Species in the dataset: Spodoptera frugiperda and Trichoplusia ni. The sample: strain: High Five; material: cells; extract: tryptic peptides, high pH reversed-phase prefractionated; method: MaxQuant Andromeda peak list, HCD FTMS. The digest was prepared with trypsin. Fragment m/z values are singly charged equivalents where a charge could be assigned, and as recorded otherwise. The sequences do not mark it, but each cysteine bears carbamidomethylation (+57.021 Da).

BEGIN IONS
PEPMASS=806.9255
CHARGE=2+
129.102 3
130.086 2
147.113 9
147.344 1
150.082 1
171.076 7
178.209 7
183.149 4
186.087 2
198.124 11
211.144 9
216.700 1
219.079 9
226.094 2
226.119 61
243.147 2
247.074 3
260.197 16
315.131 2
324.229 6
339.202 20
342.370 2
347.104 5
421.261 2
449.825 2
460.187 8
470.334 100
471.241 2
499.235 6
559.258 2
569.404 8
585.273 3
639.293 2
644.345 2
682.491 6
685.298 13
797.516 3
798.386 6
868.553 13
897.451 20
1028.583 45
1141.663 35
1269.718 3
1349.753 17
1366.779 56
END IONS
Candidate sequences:
  DMPQLCADLVPLLK: secure
Mods: only the fixed ones
Chemical formula: C71H121N17O21S2
Calculated monoisotopic mass: 1611.8364 Da
Precursor error: +0.0 ppm
Intensity explained: 88%
Bond coverage: 11 of 13
Organism: Trichoplusia ni
Precursor neutral mass: 1611.836 Da
Fragment annotation:
470.334,y4
226.119,internal-PQ
1366.779,y12
1028.583,y9
1141.663,y10
339.202,internal-PQL
1349.753,y12-NH3
260.197,y2
868.553,y8
685.298,internal-PQLCAD
198.124,internal-PQ-CO
211.144,internal-PL
219.079,a2
147.113,y1
460.187,internal-LCAD
569.404,y5
324.229,internal-PLL
499.235,internal-PQLC
682.491,y6
347.104,internal-CAD
183.149,internal-PL-CO
585.273,b5
797.516,y7
1269.718,y11
247.074,b2
129.102,y1-H2O
130.086,y1-NH3